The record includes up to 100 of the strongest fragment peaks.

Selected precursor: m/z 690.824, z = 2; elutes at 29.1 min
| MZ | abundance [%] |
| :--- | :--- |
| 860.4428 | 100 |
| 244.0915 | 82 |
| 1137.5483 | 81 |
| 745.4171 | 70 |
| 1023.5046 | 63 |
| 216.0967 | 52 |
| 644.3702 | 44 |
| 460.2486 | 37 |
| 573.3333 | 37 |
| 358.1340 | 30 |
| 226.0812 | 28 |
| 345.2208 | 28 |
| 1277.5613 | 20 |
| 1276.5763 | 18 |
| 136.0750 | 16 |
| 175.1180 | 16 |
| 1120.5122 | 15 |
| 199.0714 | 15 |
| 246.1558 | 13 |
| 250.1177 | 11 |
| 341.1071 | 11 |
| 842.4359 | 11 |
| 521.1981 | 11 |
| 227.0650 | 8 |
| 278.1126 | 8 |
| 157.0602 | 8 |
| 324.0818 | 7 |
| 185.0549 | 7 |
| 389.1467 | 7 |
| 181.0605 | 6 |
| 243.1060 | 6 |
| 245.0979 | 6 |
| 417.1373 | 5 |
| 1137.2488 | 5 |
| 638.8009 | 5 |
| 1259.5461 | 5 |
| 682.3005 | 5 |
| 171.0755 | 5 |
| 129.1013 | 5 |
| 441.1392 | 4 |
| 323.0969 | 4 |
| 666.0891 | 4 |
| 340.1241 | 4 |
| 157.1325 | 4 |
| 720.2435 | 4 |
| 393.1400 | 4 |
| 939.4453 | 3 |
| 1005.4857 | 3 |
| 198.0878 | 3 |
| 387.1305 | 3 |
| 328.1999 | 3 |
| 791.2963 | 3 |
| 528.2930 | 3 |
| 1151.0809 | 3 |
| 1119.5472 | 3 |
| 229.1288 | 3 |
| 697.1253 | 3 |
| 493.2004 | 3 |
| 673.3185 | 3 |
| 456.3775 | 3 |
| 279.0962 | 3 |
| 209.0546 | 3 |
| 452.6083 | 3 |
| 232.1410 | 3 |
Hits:
#1 NENYDTAIDVAR 99%
Chemical formula: C57H89N17O23 | Backbone bonds with an ion: 10 of 11 | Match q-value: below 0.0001 | Organism: Caenorhabditis elegans | Precursor neutral mass: 1379.633 Da | Order not shown by the fragments: N1-E2
Peak identities: y8 = 860.44; b2 = 244.09; y10 = 1137.55; y7 = 745.42; y9 = 1023.50; a2 = 216.10; y6 = 644.37; y4 = 460.25; y5 = 573.33; b3 = 358.13; b2-H2O = 226.08; y3 = 345.22; immonium Y = 136.08; y1 = 175.12; y10-NH3 = 1120.51; y2 = 246.16; internal NY-CO = 250.12; b3-NH3 = 341.11; y8-H2O = 842.44; b4 = 521.20; b2-NH3 = 227.07; internal NY = 278.11; parent-NH3^2 = 682.30; b3-H2O = 340.12; b6-NH3 = 720.24; internal NYD = 393.14; y9-H2O = 1005.49; y3-NH3 = 328.20; y10-H2O = 1119.55; y2-NH3 = 229.13; a4 = 493.20; internal YD = 279.10

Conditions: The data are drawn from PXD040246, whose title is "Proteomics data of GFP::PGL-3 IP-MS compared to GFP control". Source organism: Caenorhabditis elegans. Sample details: material: embryos; treatment: heat stress (26 °C); extract: GFP-Trap immunoprecipitation. Digest: trypsin. Instrument used: Orbitrap Exploris 480. Fragmentation used: HCD.